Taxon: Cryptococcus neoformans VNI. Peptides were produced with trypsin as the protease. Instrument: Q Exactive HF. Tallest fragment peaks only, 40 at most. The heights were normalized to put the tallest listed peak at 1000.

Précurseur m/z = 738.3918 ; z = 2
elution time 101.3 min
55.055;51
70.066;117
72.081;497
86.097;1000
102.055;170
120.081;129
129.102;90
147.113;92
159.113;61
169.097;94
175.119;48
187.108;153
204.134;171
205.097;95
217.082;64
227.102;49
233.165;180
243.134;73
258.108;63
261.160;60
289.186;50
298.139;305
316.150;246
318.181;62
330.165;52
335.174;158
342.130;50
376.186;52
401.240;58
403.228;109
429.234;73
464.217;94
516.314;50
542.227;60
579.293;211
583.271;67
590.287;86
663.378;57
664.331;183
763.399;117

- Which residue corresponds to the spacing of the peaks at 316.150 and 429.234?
  The step is 113.084; leucine or isoleucine (L/I) has residue mass 113.084 and matches it.

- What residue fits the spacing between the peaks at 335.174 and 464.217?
  Subtraction gives 129.043, which matches the residue mass of glutamate (E) (129.043).

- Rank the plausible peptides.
  VSELGNLVSLEMGK
Reliability: very strong, 99%

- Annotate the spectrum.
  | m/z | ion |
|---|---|
| 147.113 | y1+ |
| 204.134 | y2+ |
| 335.174 | y3+ |
| 464.217 | y4+ |
| 664.331 | y6+ |
| 763.399 | y7+ |
| 187.108 | b2+ |
| 316.150 | b3+ |
| 429.234 | b4+ |
| 129.102 | y1-H2O+ |
| 169.097 | b2-H2O+ |
| 298.139 | b3-H2O+ |
| 583.271 | b6-NH3+ |
| 159.113 | a2+ |
| 401.240 | a4+ |
| 217.082 | int. SE |
| 243.134 | int. EL |
| 330.165 | int. SEL |
| 72.081 | imm(V) |
| 86.097 | imm(L/I) |
| 102.055 | imm(E) |